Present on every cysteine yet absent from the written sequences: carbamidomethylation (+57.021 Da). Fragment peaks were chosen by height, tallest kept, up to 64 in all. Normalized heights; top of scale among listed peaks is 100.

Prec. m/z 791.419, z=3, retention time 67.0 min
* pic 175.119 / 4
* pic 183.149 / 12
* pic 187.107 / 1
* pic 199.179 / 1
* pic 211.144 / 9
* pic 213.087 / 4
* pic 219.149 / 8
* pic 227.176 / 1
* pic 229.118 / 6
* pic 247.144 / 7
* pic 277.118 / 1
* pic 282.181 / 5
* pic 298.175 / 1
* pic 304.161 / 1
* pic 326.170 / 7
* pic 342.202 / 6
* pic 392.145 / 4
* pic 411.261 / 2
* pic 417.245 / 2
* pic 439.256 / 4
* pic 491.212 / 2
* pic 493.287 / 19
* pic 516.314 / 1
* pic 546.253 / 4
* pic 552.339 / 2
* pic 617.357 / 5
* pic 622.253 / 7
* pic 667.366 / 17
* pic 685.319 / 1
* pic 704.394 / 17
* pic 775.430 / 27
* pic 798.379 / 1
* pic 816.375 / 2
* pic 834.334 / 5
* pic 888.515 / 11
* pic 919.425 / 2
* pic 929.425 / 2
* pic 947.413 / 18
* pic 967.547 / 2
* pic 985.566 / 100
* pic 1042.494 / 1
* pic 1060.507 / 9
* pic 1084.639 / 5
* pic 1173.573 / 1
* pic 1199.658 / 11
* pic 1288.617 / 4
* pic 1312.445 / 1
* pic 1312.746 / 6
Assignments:
y1: 175.12
y2: 304.16
y3: 417.25
y4: 516.31
y5: 617.36
y6: 704.39
y7: 775.43
y8: 888.52
y9: 985.57
y9++: 493.29
y10: 1084.64
y11: 1199.66
y12: 1312.75
b2: 247.14
b4: 491.21
b5: 622.25
b7: 834.33
b8: 947.41
b9: 1060.51
b11: 1288.62
b9-H2O: 1042.49
a2: 219.15
a8: 919.43
PL-CO internal: 183.15
II-CO internal: 199.18
PL internal: 211.14
PD internal: 213.09
II internal: 227.18
DI internal: 229.12
FE internal: 277.12
PLA internal: 282.18
PDI internal: 326.17
DII internal: 342.20
FED internal: 392.15
PDII internal: 439.26
PDIIL internal: 552.34
PDIILD internal: 667.37
Best candidate: VFEDMPDIILDVPLASTVLER (0.99)
Modifications: none
Monoisotopic mass: 2371.2345 Da
Bond coverage: 17 of 20
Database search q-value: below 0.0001

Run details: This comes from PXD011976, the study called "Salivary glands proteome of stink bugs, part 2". Organism: Nezara viridula. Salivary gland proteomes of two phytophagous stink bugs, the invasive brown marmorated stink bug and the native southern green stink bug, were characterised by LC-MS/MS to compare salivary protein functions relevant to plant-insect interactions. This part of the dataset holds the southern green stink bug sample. Conditions of this sample: material: salivary glands; sex and stage: mature female; extract: soluble protein extract, trypsin digest. Digestion: trypsin. Measured on Q Exactive Plus.